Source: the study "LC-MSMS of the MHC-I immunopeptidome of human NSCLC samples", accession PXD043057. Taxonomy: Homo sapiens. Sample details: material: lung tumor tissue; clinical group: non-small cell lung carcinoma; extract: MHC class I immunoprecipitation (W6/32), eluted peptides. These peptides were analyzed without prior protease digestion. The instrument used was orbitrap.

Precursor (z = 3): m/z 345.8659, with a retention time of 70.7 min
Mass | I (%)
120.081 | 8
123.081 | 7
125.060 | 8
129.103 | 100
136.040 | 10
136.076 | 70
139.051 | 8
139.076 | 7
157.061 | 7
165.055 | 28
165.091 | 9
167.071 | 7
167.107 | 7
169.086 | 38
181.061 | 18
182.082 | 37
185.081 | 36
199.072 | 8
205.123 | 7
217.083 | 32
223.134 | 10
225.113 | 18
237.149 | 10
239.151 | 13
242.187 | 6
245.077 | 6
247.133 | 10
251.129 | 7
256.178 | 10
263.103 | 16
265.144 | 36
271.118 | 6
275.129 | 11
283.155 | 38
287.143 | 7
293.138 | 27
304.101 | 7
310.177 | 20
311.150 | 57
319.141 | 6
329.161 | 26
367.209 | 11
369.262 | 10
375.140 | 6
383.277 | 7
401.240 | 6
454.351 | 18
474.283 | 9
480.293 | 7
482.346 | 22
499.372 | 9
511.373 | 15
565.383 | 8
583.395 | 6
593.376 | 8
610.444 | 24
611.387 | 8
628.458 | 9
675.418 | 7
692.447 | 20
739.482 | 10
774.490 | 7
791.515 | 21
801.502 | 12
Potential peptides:
1. DEVRLLKY - 98%
Mods: none
Bond coverage: 4 of 7
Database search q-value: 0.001
Order not shown by the fragments: D1-E2, R4-L6
What each peak is:
136.076 immonium Y
182.082 y1
217.083 a2
482.346 VRLL internal
791.515 y6
692.447 y5
310.177 y2
511.373 RLLK internal
369.262 VRL internal
383.277 RLL internal
675.418 y5-NH3
774.490 y6-NH3
245.077 b2